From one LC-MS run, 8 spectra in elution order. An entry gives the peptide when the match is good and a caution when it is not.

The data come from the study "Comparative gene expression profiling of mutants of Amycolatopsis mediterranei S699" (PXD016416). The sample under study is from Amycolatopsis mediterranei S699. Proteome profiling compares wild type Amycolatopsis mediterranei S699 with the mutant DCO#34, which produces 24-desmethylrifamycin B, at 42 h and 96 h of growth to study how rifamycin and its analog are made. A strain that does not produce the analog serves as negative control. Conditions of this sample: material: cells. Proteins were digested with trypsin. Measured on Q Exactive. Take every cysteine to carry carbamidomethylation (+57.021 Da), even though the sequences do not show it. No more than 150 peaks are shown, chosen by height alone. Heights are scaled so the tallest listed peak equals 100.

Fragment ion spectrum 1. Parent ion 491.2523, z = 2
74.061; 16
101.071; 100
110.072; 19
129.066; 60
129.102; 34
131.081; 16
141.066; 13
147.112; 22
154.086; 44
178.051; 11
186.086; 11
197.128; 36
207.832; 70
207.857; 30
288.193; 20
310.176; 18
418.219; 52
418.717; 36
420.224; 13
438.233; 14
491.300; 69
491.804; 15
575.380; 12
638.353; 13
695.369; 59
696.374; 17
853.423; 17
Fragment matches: 147.11 y1 +K; 310.18 y2 +Y; 438.23 y3 +Q; 638.35 y5 +TV; 695.37 y6 +G; 129.07 b2 +GA; 186.09 b3 +G; 129.10 y1-H2O; 420.22 y3-H2O; 418.22 y8-H2O 2+; 101.07 a2; 74.06 Imm-T; 418.72 y8-H2O 2+ iso1; 696.37 y6 iso1
Candidate: GAGTGTVQYK (99%)

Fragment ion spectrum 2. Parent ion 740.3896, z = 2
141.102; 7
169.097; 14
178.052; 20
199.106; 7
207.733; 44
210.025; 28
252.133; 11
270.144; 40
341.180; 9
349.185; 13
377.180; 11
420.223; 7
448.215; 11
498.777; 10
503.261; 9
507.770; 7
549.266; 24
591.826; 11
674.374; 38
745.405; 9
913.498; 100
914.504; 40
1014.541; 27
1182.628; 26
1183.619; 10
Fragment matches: 674.37 y6; 745.41 y7 +A; 913.50 y9 +PA; 1014.54 y10 +T; 507.77 y10 2+; 1182.63 y12 +PA; 591.83 y12 2+; 498.78 y10-H2O 2+; 377.18 b4-H2O; 448.22 b5-H2O; 549.27 b6-H2O; 199.11 a2; 270.14 a3; 141.10 int(PA-CO); 169.10 int(PA); 341.18 int(APAT); 914.50 y9 iso1
Candidate: EPAPATPAAPELTSK (90%)

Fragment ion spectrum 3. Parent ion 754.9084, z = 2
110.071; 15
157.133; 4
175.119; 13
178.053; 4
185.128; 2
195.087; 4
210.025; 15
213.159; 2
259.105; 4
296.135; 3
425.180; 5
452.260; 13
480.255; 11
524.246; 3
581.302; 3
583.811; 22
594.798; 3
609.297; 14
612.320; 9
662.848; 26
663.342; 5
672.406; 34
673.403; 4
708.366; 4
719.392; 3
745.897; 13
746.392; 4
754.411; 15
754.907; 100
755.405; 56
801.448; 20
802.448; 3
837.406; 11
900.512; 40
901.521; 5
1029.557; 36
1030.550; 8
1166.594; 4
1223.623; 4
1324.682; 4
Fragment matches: 175.12 y1 +R; 672.41 y6; 801.45 y7 +E; 900.51 y8 +V; 1029.56 y9 +E; 583.81 y10 2+ +H; 1223.62 y11 +G; 612.32 y11 2+; 1324.68 y12 +T; 662.85 y12 2+; 719.39 y13 2+ +L; 185.13 b2 +AL; 480.26 b5 +TGH; 609.30 b6 +E; 708.37 b7 +V; 837.41 b8 +E; 157.13 a2; 452.26 a5; 581.30 a6; 745.90 precursor-H2O 2+; 754.91 precursor 2+; 195.09 int(GH); 296.14 int(TGH); 425.18 int(TGHE); 110.07 Imm-H; 673.40 y6 iso1; 755.41 precursor 2+ iso1; 802.45 y7 iso1; 901.52 y8 iso1
Candidate: ALTGHEVEPSLTVR (99%)

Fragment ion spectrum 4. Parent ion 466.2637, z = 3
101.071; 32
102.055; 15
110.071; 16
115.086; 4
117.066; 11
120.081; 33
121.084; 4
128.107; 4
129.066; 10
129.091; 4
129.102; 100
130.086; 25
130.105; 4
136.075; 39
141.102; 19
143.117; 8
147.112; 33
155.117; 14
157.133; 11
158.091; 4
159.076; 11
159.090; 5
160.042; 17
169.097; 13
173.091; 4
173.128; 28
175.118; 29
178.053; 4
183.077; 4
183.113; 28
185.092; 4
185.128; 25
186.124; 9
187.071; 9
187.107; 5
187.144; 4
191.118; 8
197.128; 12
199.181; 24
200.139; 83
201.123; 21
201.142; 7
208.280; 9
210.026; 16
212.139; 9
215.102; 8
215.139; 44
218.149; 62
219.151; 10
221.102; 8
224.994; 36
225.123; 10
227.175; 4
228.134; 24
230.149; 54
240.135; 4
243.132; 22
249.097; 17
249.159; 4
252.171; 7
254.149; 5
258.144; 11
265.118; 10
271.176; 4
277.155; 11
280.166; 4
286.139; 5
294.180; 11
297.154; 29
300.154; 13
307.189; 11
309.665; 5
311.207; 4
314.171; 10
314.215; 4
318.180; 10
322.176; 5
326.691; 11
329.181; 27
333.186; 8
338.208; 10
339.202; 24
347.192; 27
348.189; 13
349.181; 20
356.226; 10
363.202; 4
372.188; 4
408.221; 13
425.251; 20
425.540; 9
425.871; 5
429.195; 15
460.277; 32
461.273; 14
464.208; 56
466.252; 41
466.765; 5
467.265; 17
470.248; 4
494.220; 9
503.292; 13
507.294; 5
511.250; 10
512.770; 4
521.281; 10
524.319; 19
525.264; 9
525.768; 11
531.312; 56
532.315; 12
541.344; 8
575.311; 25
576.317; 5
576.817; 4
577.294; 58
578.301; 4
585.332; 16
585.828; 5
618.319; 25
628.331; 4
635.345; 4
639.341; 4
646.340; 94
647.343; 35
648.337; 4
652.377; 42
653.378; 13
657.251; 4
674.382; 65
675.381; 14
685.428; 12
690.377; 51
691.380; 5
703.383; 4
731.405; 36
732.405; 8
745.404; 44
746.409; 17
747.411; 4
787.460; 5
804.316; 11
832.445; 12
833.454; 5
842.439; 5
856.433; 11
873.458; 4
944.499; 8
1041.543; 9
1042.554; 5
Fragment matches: 147.11 y1 +K; 218.15 y2 +A; 347.19 y3 +E; 460.28 y4 +L; 531.31 y5 +A; 646.34 y6 +D; 745.40 y7 +V; 873.46 y8 +Q; 944.50 y9 +A; 521.28 y10 2+ +P; 585.33 y11 2+ +K; 228.13 b2 +NL; 356.23 b3 +K; 524.32 b5 +PA; 652.38 b6 +Q; 326.69 b6 2+; 129.10 y1-H2O; 130.09 y1-NH3; 201.12 y2-NH3; 329.18 y3-H2O; 628.33 y6-H2O; 856.43 y8-NH3; 512.77 y10-NH3 2+; 339.20 b3-NH3; 507.29 b5-NH3; 254.15 b5-NH3 2+; 635.35 b6-NH3; 318.18 b6-NH3 2+; 200.14 a2; 286.14 int(VDA); 297.15 int(PAQ); 300.15 int(DAL); 314.17 int(ALE); 425.25 int(KPAQ); 429.20 int(DALE); 511.25 int(PAQVD); 101.07 Imm-Q; 102.06 Imm-E; 130.11 y1-H2O iso1; 201.14 a2 iso1; 219.15 y2 iso1; 532.32 y5 iso1; 585.83 y11 2+ iso1; 647.34 y6 iso1; 653.38 b6 iso1; 746.41 y7 iso1; 747.41 y7 iso2
Candidate: NLKPAQVDALEAK (99%)
Looks chimeric with: EILLDSSR, charge 2, m/z 466.76; its peaks: 175.12 y1; 243.13 b2; 349.18 y3; 464.21 y4; 577.29 y5; 690.38 y6

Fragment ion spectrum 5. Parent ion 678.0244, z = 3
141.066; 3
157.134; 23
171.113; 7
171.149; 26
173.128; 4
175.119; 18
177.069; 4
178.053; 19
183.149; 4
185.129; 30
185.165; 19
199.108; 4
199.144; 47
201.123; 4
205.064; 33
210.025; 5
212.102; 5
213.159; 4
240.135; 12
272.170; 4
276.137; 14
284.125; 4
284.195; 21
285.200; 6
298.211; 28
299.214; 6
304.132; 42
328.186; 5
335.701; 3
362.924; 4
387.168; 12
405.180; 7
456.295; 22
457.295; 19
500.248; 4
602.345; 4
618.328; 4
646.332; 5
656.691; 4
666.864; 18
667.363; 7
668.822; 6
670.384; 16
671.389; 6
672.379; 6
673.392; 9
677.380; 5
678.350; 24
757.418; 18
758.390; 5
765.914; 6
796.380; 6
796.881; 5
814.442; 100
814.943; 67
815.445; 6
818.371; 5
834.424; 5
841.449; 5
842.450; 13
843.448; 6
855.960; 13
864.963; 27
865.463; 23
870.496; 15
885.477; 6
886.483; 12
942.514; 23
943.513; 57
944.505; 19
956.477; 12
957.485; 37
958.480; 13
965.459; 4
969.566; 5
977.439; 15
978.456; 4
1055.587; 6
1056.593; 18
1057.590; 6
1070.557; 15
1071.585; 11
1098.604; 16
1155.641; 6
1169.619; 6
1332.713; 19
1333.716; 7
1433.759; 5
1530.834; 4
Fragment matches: 175.12 y1 +R; 670.38 y6; 335.70 y6 2+; 757.42 y7 +S; 870.50 y8 +L; 969.57 y9 +V; 1098.60 y10 +E; 618.33 y11 2+ +H; 1332.71 y12 +P; 666.86 y12 2+; 1433.76 y13 +T; 1530.83 y14 +P; 765.91 y14 2+; 814.44 y15 2+ +P; 864.96 y16 2+ +T; 205.06 b2 +M(ox)G; 304.13 b3 +V; 405.18 b4 +T; 855.96 y16-H2O 2+; 141.07 b2-CH4SO; 240.14 b3-CH4SO; 387.17 b4-H2O; 177.07 a2; 276.14 a3; 656.69 precursor-CH4SO 3+; 284.13 int(PGE); 667.36 y12 2+ iso1; 671.39 y6 iso1; 814.94 y15 2+ iso1; 815.45 y15 2+ iso2; 865.46 y16 2+ iso1; 1333.72 y12 iso1
Candidate: M(ox)GVTPPTPHEVLSPGELVR (99%)
Looks chimeric with: VVVIGGGVAGLNAAR, charge 2, m/z 676.90; its peaks: 199.14 b2; 298.21 b3; 672.38 y7; 942.51 y11; 1055.59 y12

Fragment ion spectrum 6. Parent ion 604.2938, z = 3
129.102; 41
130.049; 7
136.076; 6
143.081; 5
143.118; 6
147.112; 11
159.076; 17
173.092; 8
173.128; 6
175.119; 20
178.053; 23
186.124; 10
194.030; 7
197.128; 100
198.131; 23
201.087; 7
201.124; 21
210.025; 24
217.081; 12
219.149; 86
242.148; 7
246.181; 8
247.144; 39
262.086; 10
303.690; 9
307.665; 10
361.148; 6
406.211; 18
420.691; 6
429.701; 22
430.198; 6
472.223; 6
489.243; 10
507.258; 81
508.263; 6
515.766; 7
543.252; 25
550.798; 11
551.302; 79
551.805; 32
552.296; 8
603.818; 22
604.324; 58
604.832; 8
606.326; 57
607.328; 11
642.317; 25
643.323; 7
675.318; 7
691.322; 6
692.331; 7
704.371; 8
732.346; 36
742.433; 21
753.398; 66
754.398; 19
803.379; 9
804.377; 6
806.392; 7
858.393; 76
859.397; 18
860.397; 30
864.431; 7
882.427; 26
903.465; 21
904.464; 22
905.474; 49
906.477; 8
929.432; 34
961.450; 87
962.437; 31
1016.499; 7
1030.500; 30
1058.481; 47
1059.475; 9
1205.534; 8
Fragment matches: 147.11 y1 +K; 246.18 y2 +V; 406.21 y3 +C; 507.26 y4 +T; 606.33 y5 +V; 753.40 y6 +F; 882.43 y7 +E; 201.09 b2 +AE; 543.25 b5 +RGE; 642.32 b6 +V; 858.39 b8 +TD; 429.70 b8 2+; 929.43 b9 +A; 1058.48 b10 +E; 1205.53 b11 +F; 129.10 y1-H2O; 489.24 y4-H2O; 864.43 y7-H2O; 420.69 b8-H2O 2+; 173.09 a2; 430.20 b8 2+ iso1; 508.26 y4 iso1; 607.33 y5 iso1; 643.32 b6 iso1; 754.40 y6 iso1; 859.40 b8 iso1; 1059.48 b10 iso1
Candidate: AERGEVTDAEFVTCVK (99%)

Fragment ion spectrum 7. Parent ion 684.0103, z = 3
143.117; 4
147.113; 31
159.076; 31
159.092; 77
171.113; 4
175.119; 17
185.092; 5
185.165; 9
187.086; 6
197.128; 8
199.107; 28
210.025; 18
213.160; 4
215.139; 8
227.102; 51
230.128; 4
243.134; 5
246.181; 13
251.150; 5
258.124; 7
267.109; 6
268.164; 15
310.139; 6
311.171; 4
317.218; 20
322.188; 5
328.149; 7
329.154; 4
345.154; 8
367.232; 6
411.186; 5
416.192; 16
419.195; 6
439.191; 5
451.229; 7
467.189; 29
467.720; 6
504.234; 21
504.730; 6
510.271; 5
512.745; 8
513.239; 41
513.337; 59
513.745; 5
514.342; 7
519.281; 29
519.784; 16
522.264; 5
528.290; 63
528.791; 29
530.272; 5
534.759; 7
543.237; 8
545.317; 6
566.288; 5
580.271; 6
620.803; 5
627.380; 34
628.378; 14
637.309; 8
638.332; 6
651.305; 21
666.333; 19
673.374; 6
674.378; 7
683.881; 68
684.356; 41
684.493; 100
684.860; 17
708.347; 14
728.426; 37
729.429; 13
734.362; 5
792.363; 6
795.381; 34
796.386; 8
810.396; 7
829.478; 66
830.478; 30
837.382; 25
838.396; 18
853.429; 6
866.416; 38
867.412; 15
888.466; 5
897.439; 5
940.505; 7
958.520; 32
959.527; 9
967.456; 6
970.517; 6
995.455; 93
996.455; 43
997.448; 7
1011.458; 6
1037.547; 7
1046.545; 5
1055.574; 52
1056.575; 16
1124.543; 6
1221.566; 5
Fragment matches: 147.11 y1 +K; 246.18 y2 +V; 317.22 y3 +A; 513.34 y5 +PV; 627.38 y6 +N; 728.43 y7 +T; 829.48 y8 +T; 958.52 y9 +E; 1055.57 y10 +P; 528.29 y10 2+; 853.43 y16 2+; 159.08 b2 +SA; 345.15 b3 +W; 416.19 b4 +A; 666.33 b6 +LH; 795.38 b7 +E; 866.42 b8 +A; 995.46 b9 +E; 1221.57 b11 +PE; 940.51 y9-H2O; 1037.55 y10-H2O; 519.28 y10-H2O 2+; 967.46 a9; 143.12 int(VA-CO); 171.11 int(VA); 197.13 int(PV); 199.11 int(EP-CO); 227.10 int(EP); 230.13 int(AW-CO); 251.15 int(LH); 258.12 int(AW); 267.11 int(HE); 268.16 int(PVA); 310.14 int(PET-H2O); 311.17 int(NPV); 322.19 int(ALH); 328.15 int(PET); 367.23 int(PVAV); 451.23 int(ALHE); 467.19 int(HEAE); 543.24 int(PETTN); 159.09 Imm-W; 514.34 y5 iso1; 519.78 y10-H2O 2+ iso1; 528.79 y10 2+ iso1; 628.38 y6 iso1; 729.43 y7 iso1; 796.39 b7 iso1; 830.48 y8 iso1; 867.41 b8 iso1; 959.53 y9 iso1; 996.46 b9 iso1; 1056.58 y10 iso1
Candidate: SAWALHEAEPETTNPVAVK (99%)

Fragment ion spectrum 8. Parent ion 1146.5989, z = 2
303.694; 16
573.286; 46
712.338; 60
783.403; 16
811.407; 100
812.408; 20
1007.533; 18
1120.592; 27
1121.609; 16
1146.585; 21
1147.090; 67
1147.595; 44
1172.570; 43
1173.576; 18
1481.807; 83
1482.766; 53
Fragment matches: 573.29 y5; 1172.57 y12; 712.34 b7; 811.41 b8 +V; 1007.53 b10 +PV; 1120.59 b11 +L; 812.41 b8 iso1; 1173.58 y12 iso1
Candidate: DLFAAHGVPVLPGSVASTPEEAK (60%)